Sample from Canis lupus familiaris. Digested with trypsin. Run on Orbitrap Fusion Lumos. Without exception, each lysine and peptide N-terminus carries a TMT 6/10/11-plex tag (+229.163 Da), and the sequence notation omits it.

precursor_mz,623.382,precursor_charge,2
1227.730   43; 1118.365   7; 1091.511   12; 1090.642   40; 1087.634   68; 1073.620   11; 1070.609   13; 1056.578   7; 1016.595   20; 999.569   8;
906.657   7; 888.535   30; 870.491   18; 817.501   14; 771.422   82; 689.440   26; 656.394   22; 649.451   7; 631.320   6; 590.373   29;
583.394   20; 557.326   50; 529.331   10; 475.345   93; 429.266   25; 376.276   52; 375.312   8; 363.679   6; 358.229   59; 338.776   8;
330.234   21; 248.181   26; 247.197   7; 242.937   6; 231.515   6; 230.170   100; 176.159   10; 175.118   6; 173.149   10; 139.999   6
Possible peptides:
1. QAQVDVK (prob. 99%)
Elemental formula: C49[13C]8H98N12[15N]2O16; Matched intensity: 63%; Bond coverage: 6 of 6; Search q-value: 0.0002
Assignments:
mz,ion
376.28,y1
475.35,y2
590.37,y3
689.44,y4
817.50,y5
888.54,y6
358.23,b1
429.27,b2
557.33,b3
656.39,b4
771.42,b5
870.49,b6
330.23,a1
529.33,a3
230.17,intact tag